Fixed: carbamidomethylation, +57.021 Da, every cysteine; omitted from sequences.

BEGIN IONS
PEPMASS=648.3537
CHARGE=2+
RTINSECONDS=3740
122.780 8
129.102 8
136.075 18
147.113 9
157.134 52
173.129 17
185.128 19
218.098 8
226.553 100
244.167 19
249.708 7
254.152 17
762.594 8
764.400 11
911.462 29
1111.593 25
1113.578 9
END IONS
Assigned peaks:
147.11 y1
244.17 y2
764.40 y6
911.46 y7
1111.59 y9
185.13 b2
129.10 y1-H2O
254.15 b3-H2O
157.13 a2
136.08 imm(Y)
Candidate: AISIFQQTYPK, very strong, 99%
Mods: none
Elemental formula: C61H94N14O17
Monoisotopic mass: 1294.6921 Da
Mass error: +0.5 ppm
Matched intensity: 57%
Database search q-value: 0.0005
Source protein: Amino acid/amide ABC transporter substrate-binding protein, HAAT family (SAMN02745226_00639, A0A1M7S888)
Residues whose order the peaks leave open: A1-I2, S3-I4, Q6-Y9

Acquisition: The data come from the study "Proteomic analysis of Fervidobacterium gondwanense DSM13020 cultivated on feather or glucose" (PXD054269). Material from Fervidobacterium gondwanense DSM 13020 was analysed. Recorded for this sample: strain: DSM 13020; genome: CP126501. Protein digestion was performed with trypsin. Instrument used: Orbitrap Exploris 480.